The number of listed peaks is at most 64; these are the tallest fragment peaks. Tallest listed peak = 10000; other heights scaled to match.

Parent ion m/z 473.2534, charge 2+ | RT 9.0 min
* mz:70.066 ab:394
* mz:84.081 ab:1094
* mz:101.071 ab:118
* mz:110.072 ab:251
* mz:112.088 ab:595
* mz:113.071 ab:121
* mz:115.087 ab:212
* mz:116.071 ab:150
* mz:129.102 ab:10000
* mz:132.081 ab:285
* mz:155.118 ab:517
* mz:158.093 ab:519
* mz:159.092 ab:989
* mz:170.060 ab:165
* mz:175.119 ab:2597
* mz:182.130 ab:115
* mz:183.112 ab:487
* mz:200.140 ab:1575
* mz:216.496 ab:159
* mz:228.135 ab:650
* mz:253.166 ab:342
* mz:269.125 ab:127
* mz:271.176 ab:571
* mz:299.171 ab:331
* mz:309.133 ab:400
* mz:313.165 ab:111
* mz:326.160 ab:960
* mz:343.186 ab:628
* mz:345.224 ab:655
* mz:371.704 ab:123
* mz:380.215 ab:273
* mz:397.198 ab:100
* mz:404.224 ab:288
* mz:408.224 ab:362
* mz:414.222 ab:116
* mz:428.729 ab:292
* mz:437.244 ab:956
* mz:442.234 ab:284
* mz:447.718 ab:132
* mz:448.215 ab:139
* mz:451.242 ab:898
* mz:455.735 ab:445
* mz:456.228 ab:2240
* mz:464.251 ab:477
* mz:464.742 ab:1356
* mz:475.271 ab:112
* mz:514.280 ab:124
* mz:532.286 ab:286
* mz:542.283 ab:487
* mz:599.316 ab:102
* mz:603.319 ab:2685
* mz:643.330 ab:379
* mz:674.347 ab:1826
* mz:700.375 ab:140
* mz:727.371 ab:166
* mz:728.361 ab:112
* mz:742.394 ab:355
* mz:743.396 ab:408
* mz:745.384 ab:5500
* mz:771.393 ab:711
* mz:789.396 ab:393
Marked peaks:
175.119: y1
404.224: y3
532.286: y4
603.319: y5
380.215: y6++
343.186: b2
414.222: b3
542.283: b4
643.330: b5
771.393: b6
158.093: y1-NH3
514.280: y4-H2O
742.394: y6-NH3
371.704: y6-NH3++
326.160: b2-NH3
397.198: b3-NH3
313.165: b5-H2O++
743.396: a6
464.251: parent-H2O++
464.742: parent-NH3++
101.071: imm. Q
112.088: imm. R-NH3
159.092: imm. W
Possible sequences: {"WRAQTQR": 0.99}
Modifications: none
Formula: C40H64N16O11
Mass error: -1.9 ppm
Intensity explained: 31%
Protein: Fumarate hydratase class II (fumC, Q0RCP9)
Residues: 41-47
Stretches of unproven order: none
Likely co-fragmented peptide: AKAAEEGLR/2 at m/z 472.76, with b2 200.140, b3 271.176, y3 345.224, y6 674.347, y7 745.384

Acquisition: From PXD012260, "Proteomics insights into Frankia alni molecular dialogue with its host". Sample organism: Frankia alni ACN14a. Sample details: strain: ACN14a. Digestion: trypsin. The mass spectrometer was Q Exactive.